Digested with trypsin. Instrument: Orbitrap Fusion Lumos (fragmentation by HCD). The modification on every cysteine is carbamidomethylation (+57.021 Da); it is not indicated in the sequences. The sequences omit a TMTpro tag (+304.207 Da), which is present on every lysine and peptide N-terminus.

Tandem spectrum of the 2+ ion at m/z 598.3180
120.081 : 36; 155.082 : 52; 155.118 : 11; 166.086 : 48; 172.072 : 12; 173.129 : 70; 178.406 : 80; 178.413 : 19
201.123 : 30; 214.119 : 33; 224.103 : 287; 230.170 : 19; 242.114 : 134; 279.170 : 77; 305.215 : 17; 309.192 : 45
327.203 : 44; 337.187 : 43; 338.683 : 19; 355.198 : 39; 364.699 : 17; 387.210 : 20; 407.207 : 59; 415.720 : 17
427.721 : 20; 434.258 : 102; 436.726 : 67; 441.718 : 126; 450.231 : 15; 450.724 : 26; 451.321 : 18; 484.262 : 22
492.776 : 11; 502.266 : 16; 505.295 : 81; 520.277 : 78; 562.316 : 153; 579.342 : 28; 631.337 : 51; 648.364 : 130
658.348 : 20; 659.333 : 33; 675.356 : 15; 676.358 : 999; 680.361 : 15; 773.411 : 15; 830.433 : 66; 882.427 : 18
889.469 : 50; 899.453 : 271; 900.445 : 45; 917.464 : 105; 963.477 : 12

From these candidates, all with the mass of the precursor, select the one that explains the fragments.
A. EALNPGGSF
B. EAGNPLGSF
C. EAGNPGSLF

EAGNPGSLF, labeled C.

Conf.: very high, 99%
Matched peaks: 166.086 -> y1, 279.170 -> y2, 520.277 -> y5, 434.258 -> b1, 505.295 -> b2, 562.316 -> b3, 676.358 -> b4, 773.411 -> b5, 830.433 -> b6, 917.464 -> b7, 502.266 -> y5-H2O, 658.348 -> b4-H2O, 659.333 -> b4-NH3, 899.453 -> b7-H2O, 900.445 -> b7-NH3, 648.364 -> a4, 889.469 -> a7, 155.082 -> int(PG), 172.072 -> int(GN), 173.129 -> int(SL-CO), 201.123 -> int(SL), 224.103 -> int(PGS-H2O), 242.114 -> int(PGS), 355.198 -> int(PGSL), 120.081 -> imm. F, 305.215 -> intact tag